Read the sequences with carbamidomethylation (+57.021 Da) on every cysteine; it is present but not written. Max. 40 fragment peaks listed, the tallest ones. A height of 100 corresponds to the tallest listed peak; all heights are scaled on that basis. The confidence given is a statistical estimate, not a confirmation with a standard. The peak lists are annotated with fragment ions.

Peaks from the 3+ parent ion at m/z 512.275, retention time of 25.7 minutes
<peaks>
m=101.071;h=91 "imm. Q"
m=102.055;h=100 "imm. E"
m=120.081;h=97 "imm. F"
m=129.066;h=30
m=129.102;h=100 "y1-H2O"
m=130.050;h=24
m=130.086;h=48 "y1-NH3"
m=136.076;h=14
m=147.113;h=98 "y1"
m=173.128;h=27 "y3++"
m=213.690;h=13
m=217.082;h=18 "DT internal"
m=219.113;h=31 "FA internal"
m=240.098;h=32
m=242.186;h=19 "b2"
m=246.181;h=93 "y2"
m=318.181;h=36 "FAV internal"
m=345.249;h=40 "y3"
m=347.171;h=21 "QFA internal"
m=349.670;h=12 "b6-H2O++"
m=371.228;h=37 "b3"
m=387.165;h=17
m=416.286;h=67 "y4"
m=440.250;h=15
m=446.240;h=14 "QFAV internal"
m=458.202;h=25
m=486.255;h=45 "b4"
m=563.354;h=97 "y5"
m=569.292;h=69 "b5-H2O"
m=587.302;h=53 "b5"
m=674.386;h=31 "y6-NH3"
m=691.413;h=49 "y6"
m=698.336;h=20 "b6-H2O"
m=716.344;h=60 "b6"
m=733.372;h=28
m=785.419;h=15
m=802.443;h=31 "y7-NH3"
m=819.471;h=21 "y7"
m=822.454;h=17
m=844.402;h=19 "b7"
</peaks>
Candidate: KLEDTEQQFAVVK
P(correct): 0.99
Modifications: none
Formula: C68H111N17O23
Theoretical neutral mass: 1533.8039 Da
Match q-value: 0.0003
Neutral mass: 1533.803 Da

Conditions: The sample material stems from Xenopus laevis. Conditions of this sample: material: calvaria bone (frontoparietal); time: stage NF60 (metamorphic tadpole). Digestion protease: trypsin. The spectra come from Q Exactive HF-X, and fragmentation was by HCD.